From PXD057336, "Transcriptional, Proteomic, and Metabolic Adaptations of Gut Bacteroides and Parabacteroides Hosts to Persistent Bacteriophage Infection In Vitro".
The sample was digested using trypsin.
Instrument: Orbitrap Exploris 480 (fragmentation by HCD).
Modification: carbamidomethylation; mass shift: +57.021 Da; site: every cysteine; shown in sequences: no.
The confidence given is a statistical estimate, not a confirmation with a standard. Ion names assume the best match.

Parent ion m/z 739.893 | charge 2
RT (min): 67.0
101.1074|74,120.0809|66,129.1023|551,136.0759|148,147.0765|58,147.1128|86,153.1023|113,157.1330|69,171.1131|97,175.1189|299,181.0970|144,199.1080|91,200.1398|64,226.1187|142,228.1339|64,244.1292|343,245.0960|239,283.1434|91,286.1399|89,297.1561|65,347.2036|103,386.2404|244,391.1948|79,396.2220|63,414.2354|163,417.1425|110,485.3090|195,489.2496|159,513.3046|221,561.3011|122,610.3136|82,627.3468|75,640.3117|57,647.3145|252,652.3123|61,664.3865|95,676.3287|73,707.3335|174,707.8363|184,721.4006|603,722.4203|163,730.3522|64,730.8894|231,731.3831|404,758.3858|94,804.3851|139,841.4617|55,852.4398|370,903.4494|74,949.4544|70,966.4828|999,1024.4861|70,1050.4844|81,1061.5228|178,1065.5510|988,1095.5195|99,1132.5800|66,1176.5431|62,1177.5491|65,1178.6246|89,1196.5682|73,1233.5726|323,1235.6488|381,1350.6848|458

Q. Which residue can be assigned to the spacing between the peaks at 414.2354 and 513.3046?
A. gap=99.0692; residue=valine (V); residue mass=99.0684

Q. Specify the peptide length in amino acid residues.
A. Peptide length = 14 residues.

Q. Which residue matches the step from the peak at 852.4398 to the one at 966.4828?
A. A gap of 114.0430 fits asparagine (N), residue mass 114.0429.

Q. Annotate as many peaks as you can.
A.
- a1, 101.1074
- imm F, 120.0809
- int GI, 171.1131
- y1, 175.1189
- b2-H2O, 226.1187
- b2, 244.1292
- b3-H2O, 283.1434
- int DGI, 286.1399
- y3, 347.2036
- a4, 386.2404
- b4-H2O, 396.2220
- b4, 414.2354
- a5, 485.3090
- b5, 513.3046
- b6-NH3, 610.3136
- b6, 627.3468
- y7, 721.4006
- prec-H2O(2+), 730.8894
- prec-NH3(2+), 731.3831
- b7, 758.3858
- y8, 852.4398
- y9-NH3, 949.4544
- y9, 966.4828
- y10, 1065.5510
- b11, 1132.5800
- y11, 1178.6246
- y12, 1235.6488
- y13, 1350.6848

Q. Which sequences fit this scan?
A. KDGIVNMGGFIATR, 99%

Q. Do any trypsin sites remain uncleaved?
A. Uncut after K1; total 1.